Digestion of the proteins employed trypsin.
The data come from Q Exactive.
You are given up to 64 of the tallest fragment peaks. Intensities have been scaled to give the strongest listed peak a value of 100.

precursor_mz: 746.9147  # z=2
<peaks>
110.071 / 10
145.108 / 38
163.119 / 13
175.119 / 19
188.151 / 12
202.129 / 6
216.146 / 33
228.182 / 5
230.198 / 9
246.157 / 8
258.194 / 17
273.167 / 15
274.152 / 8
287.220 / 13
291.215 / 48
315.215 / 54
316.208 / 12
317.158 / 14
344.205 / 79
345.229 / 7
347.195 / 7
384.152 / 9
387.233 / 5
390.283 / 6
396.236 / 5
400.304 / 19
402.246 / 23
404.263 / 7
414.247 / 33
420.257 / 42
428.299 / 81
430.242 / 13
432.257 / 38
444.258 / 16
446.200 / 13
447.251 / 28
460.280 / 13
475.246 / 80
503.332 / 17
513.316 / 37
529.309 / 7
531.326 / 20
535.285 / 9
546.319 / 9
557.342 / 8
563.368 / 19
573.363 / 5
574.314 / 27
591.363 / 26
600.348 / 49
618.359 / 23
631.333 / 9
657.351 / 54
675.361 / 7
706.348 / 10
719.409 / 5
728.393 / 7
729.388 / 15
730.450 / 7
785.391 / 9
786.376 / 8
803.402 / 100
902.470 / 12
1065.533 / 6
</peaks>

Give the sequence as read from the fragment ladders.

Neutral mass 1491.815 Da (precursor m/z 746.9147, 2+).

We read the y series from the C-terminus, starting from water plus a proton (19.018):
y1 291.215: +272.197 = K(+144.10)
y2 420.257: +129.042 = E
y3 535.285: +115.028 = D
y5 706.348: +171.063 = a gap that could be G + N
y6 803.402: +97.054 = P
y7 902.470: +99.068 = V
y8 1065.533: +163.063 = Y
How far from the last y ion to MH+? 427.29 = residues left unassigned

Series: b; read from: N-terminus; start: a proton (1.007):
b1 216.146: +215.139 = A with the terminal +144.10
b2 315.215: +99.069 = V
b3 428.299: +113.084 = L/I
b4 591.363: +163.064 = Y

Combined: [iTRAQ4plex]-AVLYVP[171.063 Da]DEK[iTRAQ4plex]. These steps give only the mass of each gap. Leu and Ile weigh the same, so both are written L.

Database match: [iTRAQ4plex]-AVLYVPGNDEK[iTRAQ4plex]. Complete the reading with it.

171.063 = GN (calculated 171.064)
The peptide's calculated mass is 1491.818 Da.

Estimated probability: 99%
Interpreted peaks: intact tag at 145.108, a1 at 188.151, b1 at 216.146, a2 at 287.220, y1 at 291.215, b2 at 315.215, internal-PGND at 384.152, a3 at 400.304, y2-18 at 402.246, y2 at 420.257, b3 at 428.299, y3 at 535.285, a4 at 563.368, b4 at 591.363, y5 at 706.348, y6-18 at 785.391, y6-17 at 786.376, y6 at 803.402, y7 at 902.470, y8 at 1065.533